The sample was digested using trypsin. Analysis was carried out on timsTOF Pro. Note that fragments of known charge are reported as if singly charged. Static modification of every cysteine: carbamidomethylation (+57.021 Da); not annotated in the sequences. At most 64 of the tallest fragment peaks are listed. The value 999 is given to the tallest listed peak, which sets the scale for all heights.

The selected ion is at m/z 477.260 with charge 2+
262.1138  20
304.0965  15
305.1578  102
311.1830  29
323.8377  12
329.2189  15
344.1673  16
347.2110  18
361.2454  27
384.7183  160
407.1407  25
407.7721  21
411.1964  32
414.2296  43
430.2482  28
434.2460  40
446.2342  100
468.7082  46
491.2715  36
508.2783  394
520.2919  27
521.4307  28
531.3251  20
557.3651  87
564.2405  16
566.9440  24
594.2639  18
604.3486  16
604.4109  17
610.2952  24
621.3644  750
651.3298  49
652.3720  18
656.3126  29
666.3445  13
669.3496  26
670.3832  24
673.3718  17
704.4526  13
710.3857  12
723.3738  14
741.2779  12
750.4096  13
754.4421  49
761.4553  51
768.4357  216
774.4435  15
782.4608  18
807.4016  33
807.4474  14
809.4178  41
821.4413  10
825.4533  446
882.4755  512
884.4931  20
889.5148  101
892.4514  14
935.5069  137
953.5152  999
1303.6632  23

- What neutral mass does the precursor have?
  952.505 Da, calculated as (m/z − 1.00728) × 2.

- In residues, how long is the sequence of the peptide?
  Residue count: 8.

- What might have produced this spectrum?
  AGGFLM(+15.99)K(+86.04)K (very likely, 85%); or AGGFLM(+15.99)KK(+86.04) (long shot, 5%)

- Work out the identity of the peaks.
  m/z 361.2454: y2+
m/z 508.2783: y3+
m/z 621.3644: y4+
m/z 311.1830: y4++
m/z 768.4357: y5+
m/z 384.7183: y5++
m/z 825.4533: y6+
m/z 882.4755: y7+
m/z 446.2342: b5+
m/z 807.4016: b7+
m/z 557.3651: y4-CH4SO+
m/z 604.3486: y4-NH3+
m/z 761.4553: y6-CH4SO+
m/z 953.5152: p+

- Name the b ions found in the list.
  b5 and b7.